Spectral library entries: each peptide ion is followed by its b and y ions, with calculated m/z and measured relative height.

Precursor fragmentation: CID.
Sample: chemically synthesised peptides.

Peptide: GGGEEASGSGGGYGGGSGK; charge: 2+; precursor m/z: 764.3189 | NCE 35
291.166 = 3 (y3)
301.114 = 6 (b4)
348.188 = 4 (y4)
370.172 = 1 (y9 2+)
405.209 = 8 (y5)
430.157 = 7 (b5)
462.231 = 32 (y6)
501.194 = 14 (b6)
549.744 = 3 (y14 2+)
588.226 = 16 (b7)
614.265 = 5 (y15 2+)
625.294 = 12 (y7)
645.247 = 8 (b8)
678.787 = 4 (y16 2+)
682.315 = 19 (y8)
707.297 = 11 (y17 2+)
732.279 = 22 (b9)
735.808 = 4 (y18 2+)
739.337 = 27 (y9)
789.301 = 4 (b10)
796.358 = 61 (y10)
846.322 = 5 (b11)
883.390 = 38 (y11)
903.344 = 3 (b12)
940.412 = 78 (y12)
1027.444 = 100 (y13)
1066.407 = 13 (b13)
1098.481 = 42 (y14)
1123.429 = 5 (b14)
1227.524 = 12 (y15)
1237.472 = 3 (b16)
1324.504 = 5 (b17)
1381.525 = 3 (b18)

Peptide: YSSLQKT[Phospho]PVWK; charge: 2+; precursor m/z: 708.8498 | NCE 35
251.103 = 3 (b2)
333.192 = 27 (y2)
338.135 = 2 (b3)
354.190 = 1 (b6 2+)
355.667 = 3 (y5 2+)
419.715 = 16 (y6 2+)
432.261 = 5 (y3)
451.219 = 11 (b4)
483.744 = 6 (y7 2+)
493.223 = 4 (b8 2+)
529.313 = 100 (y4)
540.286 = 12 (y8 2+)
542.757 = 2 (b9 2+)
579.277 = 30 (b5)
583.802 = 42 (y9 2+)
627.318 = 15 (y10 2+)
635.797 = 14 (b10 2+)
838.422 = 23 (y6)
888.386 = 15 (b7)
966.481 = 3 (y7)
985.439 = 2 (b8)
1079.565 = 4 (y8)
1084.507 = 18 (b9)
1166.597 = 2 (y9)
1270.587 = 11 (b10)

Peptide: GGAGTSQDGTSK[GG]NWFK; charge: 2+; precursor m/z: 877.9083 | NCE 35
294.181 = 12 (y2)
344.156 = 10 (b5)
431.188 = 3 (b6)
480.261 = 20 (y3)
541.275 = 10 (y8 2+)
559.247 = 6 (b7)
581.260 = 2 (b12 2+)
594.303 = 41 (y4)
598.788 = 3 (y9 2+)
638.282 = 13 (b13 2+)
662.818 = 3 (y10 2+)
674.274 = 29 (b8)
706.334 = 20 (y11 2+)
731.295 = 14 (b9)
756.857 = 11 (y12 2+)
785.368 = 40 (y13 2+)
804.856 = 5 (b15 2+)
820.887 = 80 (y14 2+)
832.343 = 6 (b10)
836.441 = 30 (y5)
849.398 = 15 (y15 2+)
919.375 = 3 (b11)
923.473 = 46 (y6)
1024.521 = 15 (y7)
1081.542 = 100 (y8)
1161.513 = 27 (b12)
1196.569 = 67 (y9)
1275.556 = 13 (b13)
1324.628 = 19 (y10)
1411.660 = 27 (y11)
1461.635 = 17 (b14)
1512.708 = 2 (y12)
1569.729 = 1 (y13)
1608.704 = 9 (b15)

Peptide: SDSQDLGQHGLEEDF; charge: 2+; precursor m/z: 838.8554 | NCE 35
281.113 = 8 (y2)
290.098 = 2 (b3)
410.156 = 6 (y3)
418.157 = 3 (b4)
487.714 = 1 (y8 2+)
516.225 = 3 (y9 2+)
533.184 = 11 (b5)
539.198 = 7 (y4)
569.760 = 2 (b11 2+)
630.281 = 1 (y11 2+)
634.281 = 27 (b12 2+)
646.268 = 22 (b6)
652.282 = 2 (y5)
694.310 = 8 (y12 2+)
698.802 = 35 (b13 2+)
703.289 = 5 (b7)
709.304 = 4 (y6)
737.826 = 30 (y13 2+)
756.316 = 100 (b14 2+)
795.339 = 14 (y14 2+)
846.363 = 6 (y7)
968.407 = 8 (b9)
974.421 = 3 (y8)
1025.428 = 2 (b10)
1031.443 = 61 (y9)
1138.512 = 50 (b11)
1144.527 = 24 (y10)
1259.554 = 17 (y11)
1267.555 = 39 (b12)
1387.612 = 1 (y12)
1396.598 = 18 (b13)
1511.625 = 1 (b14)

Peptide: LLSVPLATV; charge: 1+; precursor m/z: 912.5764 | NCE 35
500.308 = 100 (y5)
599.376 = 6 (y6)
623.413 = 3 (b6)
686.408 = 6 (y7)
694.450 = 6 (b7)
795.497 = 12 (b8)
799.492 = 2 (y8)

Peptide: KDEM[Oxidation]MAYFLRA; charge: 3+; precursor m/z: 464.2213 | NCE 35
246.156 = 6 (y2)
253.658 = 15 (y4 2+)
260.607 = 4 (b4 2+)
326.127 = 18 (b5 2+)
335.190 = 31 (y5 2+)
359.240 = 51 (y3)
361.646 = 47 (b6 2+)
370.708 = 4 (y6 2+)
373.172 = 7 (b3)
436.228 = 7 (y7 2+)
443.178 = 69 (b7 2+)
506.309 = 100 (y4)
509.746 = 1 (y8 2+)
516.712 = 28 (b8 2+)
520.207 = 7 (b4)
573.254 = 8 (b9 2+)
574.267 = 3 (y9 2+)
631.781 = 11 (y10 2+)
651.248 = 49 (b5)
669.372 = 61 (y5)
722.285 = 50 (b6)
740.409 = 11 (y6)
885.348 = 11 (b7)

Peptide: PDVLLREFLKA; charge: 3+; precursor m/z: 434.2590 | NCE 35
213.087 = 18 (b2)
218.150 = 5 (y2)
312.155 = 8 (b3)
331.234 = 3 (y3)
347.716 = 6 (b6 2+)
382.227 = 6 (y6 2+)
412.237 = 25 (b7 2+)
425.239 = 22 (b4)
478.302 = 2 (y4)
485.771 = 14 (b8 2+)
495.311 = 33 (y8 2+)
538.324 = 4 (b5)
542.313 = 14 (b9 2+)
544.845 = 54 (y9 2+)
602.358 = 100 (y10 2+)
606.361 = 11 (b10 2+)
607.345 = 9 (y5)
694.425 = 2 (b6)
823.467 = 3 (b7)
970.536 = 8 (b8)
1083.620 = 5 (b9)